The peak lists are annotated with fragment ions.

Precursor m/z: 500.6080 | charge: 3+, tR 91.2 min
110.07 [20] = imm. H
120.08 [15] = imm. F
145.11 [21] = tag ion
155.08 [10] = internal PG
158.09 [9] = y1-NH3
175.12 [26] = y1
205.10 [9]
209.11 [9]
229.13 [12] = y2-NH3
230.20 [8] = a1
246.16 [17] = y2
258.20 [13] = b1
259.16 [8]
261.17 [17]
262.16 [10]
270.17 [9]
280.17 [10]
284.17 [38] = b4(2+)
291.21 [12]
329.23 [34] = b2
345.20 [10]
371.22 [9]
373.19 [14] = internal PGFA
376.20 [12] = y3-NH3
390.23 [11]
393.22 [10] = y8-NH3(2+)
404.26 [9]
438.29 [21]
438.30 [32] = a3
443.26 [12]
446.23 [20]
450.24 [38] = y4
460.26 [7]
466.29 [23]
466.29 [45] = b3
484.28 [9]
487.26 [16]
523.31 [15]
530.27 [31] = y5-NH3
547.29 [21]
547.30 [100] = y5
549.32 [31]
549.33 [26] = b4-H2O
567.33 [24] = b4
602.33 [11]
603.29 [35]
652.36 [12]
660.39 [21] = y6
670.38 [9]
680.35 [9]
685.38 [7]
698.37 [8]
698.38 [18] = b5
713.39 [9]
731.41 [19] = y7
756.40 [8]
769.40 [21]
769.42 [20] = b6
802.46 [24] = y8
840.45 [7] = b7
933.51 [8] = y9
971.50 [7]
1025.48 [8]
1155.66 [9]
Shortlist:
1) [+144.1021]-IAHTMAALPGFAR | 0.99
Mods: an iTRAQ 4-plex tag on the N-terminus
Formula: C65[13C]3H110N19[15N]O16S
Calculated mass: 1498.8200 Da
Precursor mass error: -11.9 ppm
Backbone bonds with an ion: 11 of 12
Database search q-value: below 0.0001
Species: Acidithiobacillus ferrooxidans
Measured neutral mass: 1498.802 Da
Order taken from the database: G10-F11

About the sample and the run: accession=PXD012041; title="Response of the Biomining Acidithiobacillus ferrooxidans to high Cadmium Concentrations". The sample was obtained from Acidithiobacillus ferrooxidans ATCC 53993. Recorded for this sample: strain: ATCC 53993; material: cells; itraq mix: control (114), adapted to 100 mM CdSO4 (115), 60 min shock in 75 mM CdSO4 (116). Cleaved with trypsin. Measurements were performed with TripleTOF 5600 as the instrument.